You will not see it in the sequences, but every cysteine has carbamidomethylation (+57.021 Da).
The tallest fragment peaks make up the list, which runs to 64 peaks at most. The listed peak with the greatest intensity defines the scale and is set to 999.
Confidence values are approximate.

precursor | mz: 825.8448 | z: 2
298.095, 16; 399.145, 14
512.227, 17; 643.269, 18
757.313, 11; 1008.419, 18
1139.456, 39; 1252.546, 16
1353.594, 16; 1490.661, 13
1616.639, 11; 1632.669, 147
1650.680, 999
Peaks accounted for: y8 at 1008.419; y9 +M at 1139.456; y10 +I at 1252.546; y11 +T at 1353.594; y12 +H at 1490.661; b2 +CH at 298.095; b3 +T at 399.145; b4 +I at 512.227; b5 +M at 643.269; b6 +N at 757.313; parent at 1650.680
Top candidate: CHTIMNCTQTCPK (90%)
Modified residues: only the fixed ones
Theoretical neutral mass: 1649.6782 Da
Explained intensity: 88%
Bonds covered: 6 of 12
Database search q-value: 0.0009
Protein's organism: Mus musculus
Measured neutral mass: 1649.675 Da
Stretches of unproven order: C7-K13

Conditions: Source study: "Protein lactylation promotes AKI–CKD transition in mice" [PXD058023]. In terms of species, the sample is from Mus musculus. Conditions of this sample: material: kidney. Peptides were generated by digestion with trypsin. Note that the instrument was timsTOF Pro. Peaks come from MaxQuant's processed lists, in which most multiply charged fragments are given as 1+.